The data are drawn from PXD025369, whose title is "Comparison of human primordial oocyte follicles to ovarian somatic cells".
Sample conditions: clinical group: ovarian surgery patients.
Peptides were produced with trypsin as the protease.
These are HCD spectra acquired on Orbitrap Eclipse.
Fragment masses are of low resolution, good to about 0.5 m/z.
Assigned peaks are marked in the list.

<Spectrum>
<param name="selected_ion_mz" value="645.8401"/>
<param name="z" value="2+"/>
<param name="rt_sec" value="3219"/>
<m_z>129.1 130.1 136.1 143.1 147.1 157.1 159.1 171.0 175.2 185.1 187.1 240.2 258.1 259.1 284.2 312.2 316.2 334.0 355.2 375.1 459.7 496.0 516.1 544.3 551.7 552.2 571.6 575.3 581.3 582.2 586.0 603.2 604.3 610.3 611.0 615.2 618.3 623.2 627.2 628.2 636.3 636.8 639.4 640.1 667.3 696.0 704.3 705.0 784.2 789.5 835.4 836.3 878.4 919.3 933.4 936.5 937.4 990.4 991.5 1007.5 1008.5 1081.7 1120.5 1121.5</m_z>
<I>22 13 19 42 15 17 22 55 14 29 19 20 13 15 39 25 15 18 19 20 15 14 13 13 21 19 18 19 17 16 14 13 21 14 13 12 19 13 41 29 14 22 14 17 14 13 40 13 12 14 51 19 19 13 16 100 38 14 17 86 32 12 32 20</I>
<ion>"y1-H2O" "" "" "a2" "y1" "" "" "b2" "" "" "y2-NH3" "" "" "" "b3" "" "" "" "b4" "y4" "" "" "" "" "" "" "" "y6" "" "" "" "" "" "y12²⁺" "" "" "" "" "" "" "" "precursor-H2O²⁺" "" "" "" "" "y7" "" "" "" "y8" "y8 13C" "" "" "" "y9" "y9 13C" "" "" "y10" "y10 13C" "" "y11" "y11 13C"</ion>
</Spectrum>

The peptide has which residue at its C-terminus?
Residue: lysine (K).

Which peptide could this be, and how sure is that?
AVLATMESLNGGK
Match probability: 0.99

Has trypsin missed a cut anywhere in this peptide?
There are none.